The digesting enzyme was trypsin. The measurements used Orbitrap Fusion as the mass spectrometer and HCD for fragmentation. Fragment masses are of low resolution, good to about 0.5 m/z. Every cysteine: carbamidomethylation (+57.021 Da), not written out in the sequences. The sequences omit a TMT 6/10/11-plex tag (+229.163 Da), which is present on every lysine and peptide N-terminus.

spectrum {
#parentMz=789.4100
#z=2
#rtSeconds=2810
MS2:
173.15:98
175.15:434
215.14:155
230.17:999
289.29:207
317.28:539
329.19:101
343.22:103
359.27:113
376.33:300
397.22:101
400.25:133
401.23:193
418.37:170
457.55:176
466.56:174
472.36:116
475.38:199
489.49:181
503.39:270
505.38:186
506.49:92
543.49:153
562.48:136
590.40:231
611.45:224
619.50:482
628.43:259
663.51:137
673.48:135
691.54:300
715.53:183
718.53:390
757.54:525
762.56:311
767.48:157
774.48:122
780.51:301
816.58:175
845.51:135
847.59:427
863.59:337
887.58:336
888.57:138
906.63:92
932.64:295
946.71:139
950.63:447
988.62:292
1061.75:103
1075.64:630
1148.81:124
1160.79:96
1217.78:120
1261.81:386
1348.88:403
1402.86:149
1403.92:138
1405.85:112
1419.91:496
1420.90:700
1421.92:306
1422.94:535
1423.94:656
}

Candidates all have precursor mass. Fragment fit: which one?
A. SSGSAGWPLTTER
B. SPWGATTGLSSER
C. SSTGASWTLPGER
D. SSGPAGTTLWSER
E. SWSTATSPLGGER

SWSTATSPLGGER, candidate E. Matched b and y ions per candidate: 6 for A, 5 for B, 8 for C, 6 for D and 19 for E.

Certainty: near certain
Fragment annotation: 175.15 -> y1, 289.29 -> a1, 317.28 -> b1, 343.22 -> y3-H2O, 401.23 -> y4-NH3, 418.37 -> y4, 475.38 -> a2, 503.39 -> b2, 562.48 -> a3, 590.40 -> b3, 611.45 -> y6-NH3, 628.43 -> y6, 663.51 -> a4, 673.48 -> b4-H2O, 691.54 -> b4, 715.53 -> y7, 762.56 -> b5, 780.51 -> precursor-H2O++, 816.58 -> y8, 845.51 -> b6-H2O, 863.59 -> b6, 887.58 -> y9, 888.57 -> y9 M+1, 932.64 -> b7-H2O, 950.63 -> b7, 988.62 -> y10, 1075.64 -> y11, 1160.79 -> b9, 1217.78 -> b10, 1261.81 -> y12